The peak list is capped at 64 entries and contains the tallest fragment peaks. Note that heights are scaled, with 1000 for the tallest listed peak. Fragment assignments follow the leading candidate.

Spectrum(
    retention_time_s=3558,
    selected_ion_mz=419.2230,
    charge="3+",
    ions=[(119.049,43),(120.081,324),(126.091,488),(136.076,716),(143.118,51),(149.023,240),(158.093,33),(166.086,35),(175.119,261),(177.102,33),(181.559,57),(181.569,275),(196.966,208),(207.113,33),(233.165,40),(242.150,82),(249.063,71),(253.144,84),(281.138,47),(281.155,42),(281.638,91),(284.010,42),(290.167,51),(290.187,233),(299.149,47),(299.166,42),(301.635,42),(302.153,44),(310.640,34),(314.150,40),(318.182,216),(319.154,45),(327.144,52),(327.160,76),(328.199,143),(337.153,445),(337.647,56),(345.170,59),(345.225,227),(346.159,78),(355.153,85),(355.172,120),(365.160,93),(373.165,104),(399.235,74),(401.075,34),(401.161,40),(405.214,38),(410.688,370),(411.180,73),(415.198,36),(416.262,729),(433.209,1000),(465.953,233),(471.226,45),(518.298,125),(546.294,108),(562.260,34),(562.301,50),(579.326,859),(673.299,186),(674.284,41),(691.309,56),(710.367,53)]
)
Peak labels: 175.119 (y(1)), 345.225 (y(2)), 416.262 (y(3)), 579.326 (y(4)), 290.167 (y(4)++), 710.367 (y(5)), 318.182 (b(2)), 433.209 (b(3)), 546.294 (b(4)), 158.093 (y(1)-NH3), 328.199 (y(2)-NH3), 399.235 (y(3)-NH3), 562.301 (y(4)-NH3), 415.198 (b(3)-H2O), 143.118 (a(1)), 290.187 (a(2)), 405.214 (a(3)), 518.298 (a(4)), 242.150 (int AK[Acetyl]), 120.081 (imm F), 126.091 (imm K(ac)-NH3), 136.076 (imm Y)
Proposed sequence: K[Acetyl]FDLMYAK[Acetyl]R (0.90)
Modifications: acetylation on K1 and acetylation on K8; Intensity explained: 60%; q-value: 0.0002; Neutral mass: 1254.647 Da; Stretches of unproven order: K1-F2

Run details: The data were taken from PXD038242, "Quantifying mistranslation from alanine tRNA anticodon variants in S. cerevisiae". The sample comes from Saccharomyces cerevisiae. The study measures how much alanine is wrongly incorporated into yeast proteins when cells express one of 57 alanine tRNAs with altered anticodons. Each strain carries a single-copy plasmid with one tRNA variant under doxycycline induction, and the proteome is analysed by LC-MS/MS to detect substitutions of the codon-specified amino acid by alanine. Sample conditions: material: cells; medium: medium lacking leucine and uracil. Proteins were cut into peptides with trypsin. Instrument and fragmentation method: Orbitrap Eclipse, HCD.